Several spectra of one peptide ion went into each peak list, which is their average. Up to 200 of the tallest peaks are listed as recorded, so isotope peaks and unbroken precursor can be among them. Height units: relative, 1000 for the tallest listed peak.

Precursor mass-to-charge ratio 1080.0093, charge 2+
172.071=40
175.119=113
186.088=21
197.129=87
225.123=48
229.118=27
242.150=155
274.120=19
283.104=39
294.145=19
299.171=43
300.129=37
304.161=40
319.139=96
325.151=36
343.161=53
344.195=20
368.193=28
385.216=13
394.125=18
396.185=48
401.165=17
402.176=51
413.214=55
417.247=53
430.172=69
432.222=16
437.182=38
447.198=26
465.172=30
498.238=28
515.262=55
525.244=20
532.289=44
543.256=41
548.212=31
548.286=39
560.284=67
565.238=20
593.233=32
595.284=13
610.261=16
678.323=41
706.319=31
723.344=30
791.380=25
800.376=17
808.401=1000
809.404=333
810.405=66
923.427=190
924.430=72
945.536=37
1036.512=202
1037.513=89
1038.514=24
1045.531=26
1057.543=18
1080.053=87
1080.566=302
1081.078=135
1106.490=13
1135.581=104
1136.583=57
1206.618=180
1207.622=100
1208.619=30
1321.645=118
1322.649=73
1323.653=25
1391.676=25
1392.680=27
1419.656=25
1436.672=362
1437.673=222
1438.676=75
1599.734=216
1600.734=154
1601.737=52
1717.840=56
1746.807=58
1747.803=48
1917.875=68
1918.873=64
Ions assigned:
y(1) +R	175.119
y(2) +E	304.161
y(3) +L	417.247
y(4) +M	548.286
y(6) +PY	808.401
y(7) +D	923.427
y(8) +I	1036.512
y(9) +V	1135.581
y(10) +A	1206.618
y(11) +D	1321.645
y(12) +N(+0.98)	1436.672
y(13) +Y	1599.734
y(13)++	800.376
y(14) +F	1746.807
y(16) +GN	1917.875
b(2) +LQ	242.150
b(3) +G	299.171
b(4) +N	413.214
b(5) +F	560.284
b(6) +Y	723.344
y(6)-NH3	791.380
y(12)-NH3	1419.656
b(2)-NH3	225.123
b(4)-NH3	396.185
b(5)-NH3	543.256
b(6)-NH3	706.319
a(4)	385.216
a(5)	532.289
internal-GN	172.071
internal-QG	186.088
internal-ID	229.118
internal-QGN	300.129
internal-GNF	319.139
internal-YN(+0.98)D	394.125
internal-N(+0.98)DAV	401.165
internal-QGNF	447.198
y(6) isotope	809.404
y(6) 2nd isotope	810.405
y(7) isotope	924.430
y(8) isotope	1037.513
y(8) 2nd isotope	1038.514
y(9) isotope	1136.583
y(10) isotope	1207.622
y(10) 2nd isotope	1208.619
y(11) isotope	1322.649
y(11) 2nd isotope	1323.653
y(12) isotope	1437.673
y(12) 2nd isotope	1438.676
y(13) isotope	1600.734
y(13) 2nd isotope	1601.737
y(14) isotope	1747.803
y(16) isotope	1918.873
Interpretation: LQGNFYN(+0.98)DAVIDPYMLER
Probability: 99%
Theoretical neutral mass: 2158.0041 Da
Explained intensity: 78%
Backbone bonds with an ion: 15 of 17
Source protein: Ferrichrome outer membrane transporter/phage receptor (fhuA, P06971)
Residues: 144-161
Species: Escherichia coli

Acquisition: The sample was obtained from Escherichia coli. The experiment used HCD for fragmentation.